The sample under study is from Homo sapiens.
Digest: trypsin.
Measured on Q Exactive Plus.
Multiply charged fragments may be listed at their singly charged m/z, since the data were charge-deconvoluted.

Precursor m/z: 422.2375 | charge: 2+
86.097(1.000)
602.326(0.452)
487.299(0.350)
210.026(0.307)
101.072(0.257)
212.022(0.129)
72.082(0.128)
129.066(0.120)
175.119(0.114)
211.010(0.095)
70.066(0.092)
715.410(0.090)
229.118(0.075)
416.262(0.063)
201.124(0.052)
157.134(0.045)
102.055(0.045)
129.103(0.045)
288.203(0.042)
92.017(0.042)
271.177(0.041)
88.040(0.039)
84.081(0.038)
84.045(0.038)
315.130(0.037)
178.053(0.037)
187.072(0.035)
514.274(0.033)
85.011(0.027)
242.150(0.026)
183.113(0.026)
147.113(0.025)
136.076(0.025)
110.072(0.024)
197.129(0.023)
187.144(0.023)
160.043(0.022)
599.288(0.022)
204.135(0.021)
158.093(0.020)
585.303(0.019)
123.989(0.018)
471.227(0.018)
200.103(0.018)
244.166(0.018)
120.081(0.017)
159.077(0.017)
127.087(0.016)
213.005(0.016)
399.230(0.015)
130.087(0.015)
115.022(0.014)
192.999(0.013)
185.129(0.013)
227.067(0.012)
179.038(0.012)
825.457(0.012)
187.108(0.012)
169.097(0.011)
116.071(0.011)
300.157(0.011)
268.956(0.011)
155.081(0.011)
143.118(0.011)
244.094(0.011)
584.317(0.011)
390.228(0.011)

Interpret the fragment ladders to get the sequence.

The precursor appears at m/z 422.2375 with charge 2+; its neutral mass is 842.460 Da.

y ladder as read from the C-terminus, with water plus a proton (19.018) as the base:
y1 175.119: +156.101 = R
y2 288.203: +113.084 = L/I
y3 416.262: +128.059 = Q
y4 487.299: +71.037 = A
y5 602.326: +115.027 = D
y6 715.410: +113.084 = L/I
Mass difference, last y ion to MH+: 128.06 = maybe Q, or A + G; order not shown

b series | from N-terminus | start H+ (1.007):
b ion 129.066: +128.059 = maybe Q, or A + G; order not shown
b ion 242.150: +113.084 = L/I

That gives <128.059>LDAQLR; these steps do not settle the rest. Read L as L or I.

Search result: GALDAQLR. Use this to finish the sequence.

GA weighs 128.059, for the gap of 128.059.
Total: 842.461 Da calculated, 842.460 Da from the precursor.

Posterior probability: 0.99
Ion assignments: Imm-Q-NH3 (84.045); Imm-L/I (86.097); Imm-D (88.040); a2 (101.072); b2 (129.066); internal AL-CO (157.134); y1-NH3 (158.093); internal DA-CO (159.077); y1 (175.119); internal AL (185.129); internal DA (187.072); internal AQ (200.103); internal LD-CO (201.124); internal LD (229.118); b3 (242.150); y2-NH3 (271.177); y2 (288.203); internal ALD (300.157); internal DAQ (315.130); y3 (416.262); y4 (487.299); y5-H2O (584.317); y5-NH3 (585.303); y5 (602.326); y6 (715.410)